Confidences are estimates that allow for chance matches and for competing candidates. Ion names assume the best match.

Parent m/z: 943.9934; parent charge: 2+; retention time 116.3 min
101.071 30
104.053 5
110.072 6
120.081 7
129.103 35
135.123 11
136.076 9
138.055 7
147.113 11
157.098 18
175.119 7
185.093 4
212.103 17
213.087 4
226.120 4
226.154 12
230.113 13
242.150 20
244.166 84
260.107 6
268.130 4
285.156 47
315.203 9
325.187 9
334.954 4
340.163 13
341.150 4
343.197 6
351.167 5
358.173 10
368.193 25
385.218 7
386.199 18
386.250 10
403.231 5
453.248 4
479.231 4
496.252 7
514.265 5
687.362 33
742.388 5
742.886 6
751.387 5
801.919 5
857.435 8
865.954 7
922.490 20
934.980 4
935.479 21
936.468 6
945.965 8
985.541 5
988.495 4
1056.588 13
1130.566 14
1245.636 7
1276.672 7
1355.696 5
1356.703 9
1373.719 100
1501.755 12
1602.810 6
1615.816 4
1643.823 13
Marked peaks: 147.11 (y1); 244.17 (y2); 315.20 (y3); 985.54 (y9); 1056.59 (y10); 1276.67 (y12); 1373.72 (y13); 687.36 (y13^2); 1602.81 (y15); 801.92 (y15^2); 865.95 (y16^2); 157.10 (b1); 285.16 (b2); 386.20 (b3); 514.27 (b4); 1501.76 (b13); 751.39 (b13^2); 1643.82 (b15); 226.15 (y2-18); 1355.70 (y13-18); 1356.70 (y13-17); 742.39 (y14-18^2); 742.89 (y14-17^2); 857.44 (y16-17^2); 268.13 (b2-17); 368.19 (b3-18); 496.25 (b4-18); 129.10 (a1); 1615.82 (a15); 934.98 (parent-18^2); 935.48 (parent-17^2); 212.10 (int QT-18); 226.12 (int QP); 230.11 (int QT); 340.16 (int QTQ-18); 358.17 (int QTQ); 385.22 (int LRD); 101.07 (imm(Q)); 136.08 (imm(Y))
Candidate sequences:
#1 [+43.0058]-IQTQPGYANTLRDAAPK - 0.99
Mods: carbamylation on the N-terminus; Molecular formula: C81H131N25O27; Precursor error: +4.0 ppm; Intensity explained: 78%; Cleavages seen: 11 of 16; Organism: Homo sapiens; Stretches of unproven order: G6-Y7, N9-D13

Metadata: The sample derives from Homo sapiens. The protein sample was treated with trypsin for digestion. Fragmentation: HCD.